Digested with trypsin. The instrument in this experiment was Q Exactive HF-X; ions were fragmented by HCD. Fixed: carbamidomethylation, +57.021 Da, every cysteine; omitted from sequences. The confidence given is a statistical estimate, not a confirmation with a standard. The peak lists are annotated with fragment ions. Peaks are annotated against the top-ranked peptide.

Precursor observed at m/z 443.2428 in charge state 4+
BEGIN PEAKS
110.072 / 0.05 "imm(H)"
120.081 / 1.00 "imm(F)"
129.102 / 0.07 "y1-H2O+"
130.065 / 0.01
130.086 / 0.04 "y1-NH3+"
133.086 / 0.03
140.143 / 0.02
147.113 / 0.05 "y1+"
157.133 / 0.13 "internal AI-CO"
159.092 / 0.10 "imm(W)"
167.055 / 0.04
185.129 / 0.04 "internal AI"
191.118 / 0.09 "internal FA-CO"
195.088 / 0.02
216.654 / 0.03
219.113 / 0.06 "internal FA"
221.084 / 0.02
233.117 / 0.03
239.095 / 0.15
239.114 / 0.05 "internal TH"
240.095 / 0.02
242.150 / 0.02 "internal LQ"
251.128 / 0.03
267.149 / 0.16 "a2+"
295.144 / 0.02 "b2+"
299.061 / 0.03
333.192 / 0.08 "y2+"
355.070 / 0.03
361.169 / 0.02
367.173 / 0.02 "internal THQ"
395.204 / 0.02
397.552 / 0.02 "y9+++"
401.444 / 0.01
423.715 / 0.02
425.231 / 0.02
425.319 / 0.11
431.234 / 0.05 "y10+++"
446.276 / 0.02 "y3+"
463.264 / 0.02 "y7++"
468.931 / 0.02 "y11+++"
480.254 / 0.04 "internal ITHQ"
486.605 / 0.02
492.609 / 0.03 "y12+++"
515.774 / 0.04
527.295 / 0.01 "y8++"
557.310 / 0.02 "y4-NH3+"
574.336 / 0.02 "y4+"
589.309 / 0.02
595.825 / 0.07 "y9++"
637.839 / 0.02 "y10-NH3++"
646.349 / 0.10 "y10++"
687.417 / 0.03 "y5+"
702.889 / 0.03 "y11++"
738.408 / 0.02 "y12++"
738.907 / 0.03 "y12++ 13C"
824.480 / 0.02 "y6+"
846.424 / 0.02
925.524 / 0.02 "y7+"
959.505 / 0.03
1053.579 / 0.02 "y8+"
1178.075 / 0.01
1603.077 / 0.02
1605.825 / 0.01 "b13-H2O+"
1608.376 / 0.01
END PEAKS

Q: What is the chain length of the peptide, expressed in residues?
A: It has 14 residues.

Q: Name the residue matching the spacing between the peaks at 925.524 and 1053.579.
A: Here the gap is 128.055, a match for glutamine (Q) with its residue mass of 128.059.

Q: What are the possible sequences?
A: FFAITHQTHLQIWK 99%

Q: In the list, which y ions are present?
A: y1, y2, y3, y4, y5, y6, y7, y8, y9, y10, y11 and y12.